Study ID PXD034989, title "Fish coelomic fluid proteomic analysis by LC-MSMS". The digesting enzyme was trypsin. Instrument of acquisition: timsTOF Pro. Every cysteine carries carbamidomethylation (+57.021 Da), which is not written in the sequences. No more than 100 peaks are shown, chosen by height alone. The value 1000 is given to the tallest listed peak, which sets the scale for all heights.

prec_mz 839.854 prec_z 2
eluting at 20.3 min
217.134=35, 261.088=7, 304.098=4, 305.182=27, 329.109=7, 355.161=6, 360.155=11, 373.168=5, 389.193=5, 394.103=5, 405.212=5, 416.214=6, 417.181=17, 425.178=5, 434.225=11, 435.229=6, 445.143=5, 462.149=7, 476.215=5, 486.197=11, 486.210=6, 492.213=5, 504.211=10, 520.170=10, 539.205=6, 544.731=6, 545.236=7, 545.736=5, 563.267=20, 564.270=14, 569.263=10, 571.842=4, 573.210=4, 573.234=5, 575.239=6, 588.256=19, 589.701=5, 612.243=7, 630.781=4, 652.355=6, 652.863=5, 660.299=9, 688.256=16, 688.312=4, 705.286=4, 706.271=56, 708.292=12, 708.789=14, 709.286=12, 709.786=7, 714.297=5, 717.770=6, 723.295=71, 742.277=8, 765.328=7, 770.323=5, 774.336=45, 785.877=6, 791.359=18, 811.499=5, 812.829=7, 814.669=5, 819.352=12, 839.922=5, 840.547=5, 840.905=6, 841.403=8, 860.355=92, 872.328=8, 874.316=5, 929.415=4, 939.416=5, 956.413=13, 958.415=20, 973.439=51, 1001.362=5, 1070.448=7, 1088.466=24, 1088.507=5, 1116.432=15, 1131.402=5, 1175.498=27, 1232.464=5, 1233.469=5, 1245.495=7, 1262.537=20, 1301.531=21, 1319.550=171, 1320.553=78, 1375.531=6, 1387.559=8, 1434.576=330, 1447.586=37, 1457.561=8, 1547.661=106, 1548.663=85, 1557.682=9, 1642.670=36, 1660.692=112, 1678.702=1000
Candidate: MIDGSSDIHCEETGK
Confidence: very strong
Cleavages seen: 12 of 14
Matched peaks:
ion	m/z
y3	305.182
y4	434.225
y5	563.267
y6	723.295
y7	860.355
y8	973.439
y9	1088.466
y9++	544.731
y10	1175.498
y10++	588.256
y11	1262.537
y12	1319.550
y13	1434.576
y14	1547.661
y14++	774.336
b3	360.155
b4	417.181
b5	504.211
b7	706.271
b8	819.352
b9	956.413
b10	1116.432
b11	1245.495
y4-H2O	416.214
y6-H2O	705.286
y9-H2O	1070.448
y12-H2O	1301.531
y13-H2O++	708.789
y14-H2O++	765.328
b5-H2O	486.197
b6-H2O	573.234
b7-H2O	688.256
b13-H2O	1457.561
a2	217.134
a5	476.215
a8	791.359
precursor	1678.702
CEET internal	520.170
y4 isotope	435.229
y9++ isotope	545.236
y9++ 2nd isotope	545.736
y5 isotope	564.270
y13-H2O++ isotope	709.286
y13-H2O++ 2nd isotope	709.786
y12 isotope	1320.553
y14 isotope	1548.663